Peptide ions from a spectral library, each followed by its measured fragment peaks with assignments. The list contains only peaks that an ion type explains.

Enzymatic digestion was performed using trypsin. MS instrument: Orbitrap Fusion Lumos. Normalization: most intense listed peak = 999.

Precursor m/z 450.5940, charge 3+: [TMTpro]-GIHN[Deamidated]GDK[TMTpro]
110.07	635	Imm-H
305.22	91	tag ion
306.69	146	b3++
362.24	525	b1
364.21	138	b4++
392.72	39	b5++
438.23	160	y5++
447.33	401	a2
475.32	999	b2
566.35	89	y2
612.38	52	b3
623.37	531	y3
738.40	331	y4
899.46	36	b6
Conf.: almost certain